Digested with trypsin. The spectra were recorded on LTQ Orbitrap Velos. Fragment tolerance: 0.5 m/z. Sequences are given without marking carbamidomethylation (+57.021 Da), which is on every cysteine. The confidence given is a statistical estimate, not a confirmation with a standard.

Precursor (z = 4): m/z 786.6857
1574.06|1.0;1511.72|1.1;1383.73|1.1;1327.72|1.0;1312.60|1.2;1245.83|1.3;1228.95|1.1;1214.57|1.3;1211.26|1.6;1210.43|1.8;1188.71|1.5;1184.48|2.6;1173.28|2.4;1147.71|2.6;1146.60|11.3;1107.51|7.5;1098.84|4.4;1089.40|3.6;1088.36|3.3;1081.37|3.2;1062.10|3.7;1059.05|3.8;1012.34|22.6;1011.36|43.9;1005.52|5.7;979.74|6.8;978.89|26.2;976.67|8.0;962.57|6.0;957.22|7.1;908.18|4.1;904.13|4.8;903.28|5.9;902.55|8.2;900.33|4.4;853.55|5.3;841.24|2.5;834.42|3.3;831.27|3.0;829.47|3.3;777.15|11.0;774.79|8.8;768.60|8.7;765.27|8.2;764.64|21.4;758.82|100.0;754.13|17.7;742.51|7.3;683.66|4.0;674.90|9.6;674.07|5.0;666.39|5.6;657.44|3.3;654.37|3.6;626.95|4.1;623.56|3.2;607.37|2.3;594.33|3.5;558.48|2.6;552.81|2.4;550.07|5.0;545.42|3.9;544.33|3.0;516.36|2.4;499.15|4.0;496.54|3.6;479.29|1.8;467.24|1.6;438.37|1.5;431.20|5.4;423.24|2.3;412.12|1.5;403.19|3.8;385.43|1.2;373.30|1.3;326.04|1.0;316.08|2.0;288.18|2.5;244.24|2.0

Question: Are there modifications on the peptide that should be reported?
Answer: No, none to report.

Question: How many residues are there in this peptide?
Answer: Residues: 29.

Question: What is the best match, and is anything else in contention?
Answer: {"IPGGLSEAKPATPEIQEIVDKVKPQLEEK": 0.99}

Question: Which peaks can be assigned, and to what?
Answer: 550.07 = y9++; 607.37 = y10++; 654.37 = b7; 674.90 = b14++ or y17+++; 758.82 = b22+++; 764.64 = y20+++; 978.89 = y27+++; 1011.36 = y17++ or y28+++; 1062.10 = y18++; 1098.84 = y9; 1146.60 = y20++

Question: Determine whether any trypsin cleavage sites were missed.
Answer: Yes; the enzyme missed 1, after K21.

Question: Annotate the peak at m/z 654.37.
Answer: At m/z 654.37: b7, corresponding to the first 7 residues (IPGGLSE), charge 1+.

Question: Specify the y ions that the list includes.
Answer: y9, y10, y18, y20 and y27.